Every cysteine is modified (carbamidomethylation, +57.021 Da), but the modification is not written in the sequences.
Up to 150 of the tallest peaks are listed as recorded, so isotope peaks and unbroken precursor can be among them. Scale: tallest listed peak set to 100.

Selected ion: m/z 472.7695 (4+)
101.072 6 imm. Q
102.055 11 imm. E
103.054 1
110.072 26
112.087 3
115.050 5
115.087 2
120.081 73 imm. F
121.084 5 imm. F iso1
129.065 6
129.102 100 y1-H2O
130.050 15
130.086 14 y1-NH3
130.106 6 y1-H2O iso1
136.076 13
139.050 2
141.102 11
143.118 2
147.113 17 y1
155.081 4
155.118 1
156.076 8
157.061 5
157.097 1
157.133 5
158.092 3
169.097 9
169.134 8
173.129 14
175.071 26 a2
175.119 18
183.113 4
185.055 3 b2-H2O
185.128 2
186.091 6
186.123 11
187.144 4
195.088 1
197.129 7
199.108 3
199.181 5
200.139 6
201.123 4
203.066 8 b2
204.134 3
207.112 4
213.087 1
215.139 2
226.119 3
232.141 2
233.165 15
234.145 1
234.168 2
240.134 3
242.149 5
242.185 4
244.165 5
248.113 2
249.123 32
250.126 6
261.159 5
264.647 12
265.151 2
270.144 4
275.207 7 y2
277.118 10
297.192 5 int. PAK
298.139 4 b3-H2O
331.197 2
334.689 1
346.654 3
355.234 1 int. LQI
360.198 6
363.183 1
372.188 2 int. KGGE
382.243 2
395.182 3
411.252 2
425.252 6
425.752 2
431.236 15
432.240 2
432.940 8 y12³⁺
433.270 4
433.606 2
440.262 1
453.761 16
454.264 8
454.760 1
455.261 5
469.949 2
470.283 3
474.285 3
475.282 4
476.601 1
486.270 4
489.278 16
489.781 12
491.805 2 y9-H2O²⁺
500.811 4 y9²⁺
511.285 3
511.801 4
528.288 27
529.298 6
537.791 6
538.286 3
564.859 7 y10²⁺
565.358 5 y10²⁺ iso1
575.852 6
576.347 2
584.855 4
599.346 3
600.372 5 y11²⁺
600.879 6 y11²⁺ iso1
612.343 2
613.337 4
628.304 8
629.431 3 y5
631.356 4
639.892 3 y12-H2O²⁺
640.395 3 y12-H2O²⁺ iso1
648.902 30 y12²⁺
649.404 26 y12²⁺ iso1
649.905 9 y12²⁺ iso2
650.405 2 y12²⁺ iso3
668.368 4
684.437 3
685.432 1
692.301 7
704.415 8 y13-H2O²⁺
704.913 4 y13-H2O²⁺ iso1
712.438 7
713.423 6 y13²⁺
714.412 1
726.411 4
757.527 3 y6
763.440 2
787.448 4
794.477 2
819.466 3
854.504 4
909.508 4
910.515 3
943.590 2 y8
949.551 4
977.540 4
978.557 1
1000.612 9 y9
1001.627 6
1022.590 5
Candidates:
- DSIFEPAKGGEKLQIKK (confidence 0.99)
Calculated mass: 1887.0466 Da; Error: +1.2 ppm; Matched intensity: 41%; Cleavages seen: 11 of 16; Protein match: Double-stranded RNA-specific adenosine deaminase (ADAR, P55265); Observed mass: 1887.049 Da

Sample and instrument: Taxon: Homo sapiens. The sample: material: peripheral blood mononuclear cells; treatment: untreated control; extract: nuclear proteins; method: Q Exactive LC-MS/MS. Digest: trypsin. These are HCD spectra.